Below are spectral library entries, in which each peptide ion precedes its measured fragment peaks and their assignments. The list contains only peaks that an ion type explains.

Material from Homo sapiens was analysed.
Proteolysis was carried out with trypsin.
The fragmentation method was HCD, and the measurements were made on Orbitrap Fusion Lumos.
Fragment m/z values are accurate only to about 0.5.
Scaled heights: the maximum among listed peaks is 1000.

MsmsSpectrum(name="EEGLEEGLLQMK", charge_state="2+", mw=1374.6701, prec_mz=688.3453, MZ=[129.1, 147.0, 231.2, 241.1, 259.1, 261.1, 278.2, 298.1, 316.1, 388.2, 389.2, 401.2, 406.2, 411.2, 429.2, 474.2, 519.3, 520.3, 530.2, 540.2, 558.2, 632.3, 800.4, 818.4, 819.4, 929.4, 947.4, 948.4, 1060.4, 1117.5, 1118.5], i=[118, 81, 269, 218, 139, 169, 212, 173, 170, 113, 1000, 105, 176, 187, 103, 68, 192, 59, 72, 116, 80, 55, 67, 297, 118, 142, 425, 176, 65, 285, 148], label=["y1-H2O", "y1", "a2", "b2-H2O", "b2", "y2-NH3", "y2", "b3-H2O", "b3", "y3-H2O", "y3-NH3", "a4", "y3", "b4-H2O", "b4", "y8 2+", "y4", "y4 iso1", "a5", "b5-H2O", "b5", "y5", "y7-H2O", "y7", "y7 iso1", "y8-H2O", "y8", "y8 iso1", "y9", "y10", "y10 iso1"])
Posterior probability: 99%

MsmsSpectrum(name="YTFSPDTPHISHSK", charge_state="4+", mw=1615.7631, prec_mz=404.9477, MZ=[136.1, 147.1, 216.1, 234.2, 237.1, 247.1, 265.0, 354.9, 371.2, 373.6, 394.2, 440.2, 453.6, 458.2, 481.2, 499.3, 511.3, 553.3, 559.8, 571.2, 603.3, 708.3, 709.2, 805.4, 806.4, 906.3], i=[1000, 110, 105, 183, 430, 265, 107, 205, 152, 244, 233, 65, 95, 217, 58, 62, 76, 82, 145, 234, 48, 187, 39, 303, 125, 90], label=["Imm-Y", "y1", "y2-H2O", "y2", "a2", "b2-H2O", "b2", "y6 2+", "y3", "y10 3+", "b3-H2O or y7-H2O 2+", "y4-H2O", "y8 2+", "y4", "b4-H2O", "b4", "y9 2+", "y5-H2O", "y10 2+", "y5", "y11 2+", "y6", "y6 iso1", "y7", "y7 iso1", "y8"])
Posterior probability: 99%

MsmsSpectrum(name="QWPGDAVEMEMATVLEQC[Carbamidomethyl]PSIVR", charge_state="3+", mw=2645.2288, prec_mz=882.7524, MZ=[159.1, 175.1, 274.0, 286.1, 287.1, 315.1, 571.3, 731.3, 732.3, 754.3, 859.4, 860.4, 865.3, 988.4, 996.3, 1014.5, 1101.5, 1115.4, 1125.4, 1143.3, 1144.4, 1200.6], i=[268, 338, 294, 242, 391, 406, 686, 648, 345, 238, 708, 414, 244, 727, 234, 207, 1000, 312, 241, 310, 232, 299], label=["Imm-W", "y1", "y2", "y5 2+", "a2", "b2", "y5", "y6", "y6 iso1", "b7", "y7", "y7 iso1", "b8-H2O", "y8", "y17 2+ or b9-H2O", "b9", "y9", "a10", "b10-H2O", "b10", "b10 iso1", "y10"])
Posterior probability: 99%

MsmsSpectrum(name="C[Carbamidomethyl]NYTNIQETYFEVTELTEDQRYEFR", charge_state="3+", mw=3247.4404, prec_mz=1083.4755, MZ=[175.2, 258.1, 275.1, 322.2, 410.1, 421.1, 438.2, 439.1, 449.8, 539.0, 635.2, 653.3, 678.9, 749.3, 766.1, 843.6, 898.3, 899.3, 907.9, 981.9, 1013.4, 1063.3, 1113.6, 1169.2, 1178.3, 1242.3, 1299.1, 1338.7, 1355.4, 1406.4, 1487.9], i=[70, 75, 251, 185, 131, 85, 173, 56, 113, 53, 77, 92, 65, 107, 107, 118, 195, 107, 66, 122, 74, 135, 274, 89, 458, 1000, 635, 45, 111, 556, 206], label=["y1", "b2-NH3", "b2", "y2", "a3", "b3-NH3", "b3", "b3 iso1", "y6 2+", "b4", "b5-H2O", "b5", "y10 2+", "b6-NH3", "b6", "y13 2+", "y6", "y6 iso1", "y14 2+", "y15 2+", "y7", "y16 2+", "y17 2+", "y18-H2O 2+", "y18 2+", "y19 2+", "y20 2+", "y10-H2O", "y21 2+", "y22 2+", "y23 2+"])
Posterior probability: 90%

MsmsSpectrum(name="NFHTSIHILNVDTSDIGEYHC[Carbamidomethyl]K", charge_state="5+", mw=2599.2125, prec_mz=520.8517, MZ=[234.1, 307.2, 397.3, 399.1, 419.2, 444.3, 445.3, 453.9, 475.8, 500.1, 511.4, 517.5, 532.5, 554.8, 587.3, 589.3, 607.2, 608.3, 639.0, 662.9, 696.5, 700.2, 736.3, 793.3, 794.3, 837.3, 838.4, 906.4, 1021.4], i=[226, 292, 472, 196, 698, 372, 109, 500, 361, 132, 423, 129, 450, 425, 116, 974, 331, 161, 383, 145, 283, 173, 137, 1000, 511, 202, 127, 211, 170], label=["a2", "y2", "y6 2+", "b3", "b7 2+", "y3", "y3 iso1", "y7 2+", "b8 2+", "b4", "y8 2+", "prec-H2O 5+", "b9 2+", "y9 2+", "b5", "b10 2+ or y4-H2O", "y4", "y4 iso1", "b11 2+", "y11 2+", "b12 2+", "b6", "y5", "y6", "y6 iso1", "b7", "b7 iso1", "y7", "y8"])
Posterior probability: 99%

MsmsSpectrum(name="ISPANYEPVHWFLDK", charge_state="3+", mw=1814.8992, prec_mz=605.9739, MZ=[147.2, 173.2, 201.1, 262.1, 375.2, 423.2, 465.2, 521.4, 522.3, 523.2, 539.5, 568.6, 667.4, 708.3, 709.3, 724.5, 760.1, 808.6, 835.3, 845.3, 846.3, 852.1, 1041.5, 1042.5, 1170.5, 1171.5, 1333.5, 1334.5], i=[122, 275, 196, 132, 72, 113, 66, 209, 94, 44, 1000, 108, 111, 179, 75, 260, 310, 234, 53, 133, 71, 102, 485, 335, 116, 84, 67, 57], label=["y1", "a2", "b2", "y2", "y3", "y6 2+", "b5-H2O", "y8 2+", "y4", "y4 iso1", "y13 3+", "y14 3+", "y10 2+", "y5", "y5 iso1", "y11 2+", "y12 2+", "y13 2+", "b14 2+", "y6", "y6 iso1", "y14 2+", "y8", "y8 iso1", "y9", "y9 iso1", "y10", "y10 iso1"])
Posterior probability: 99%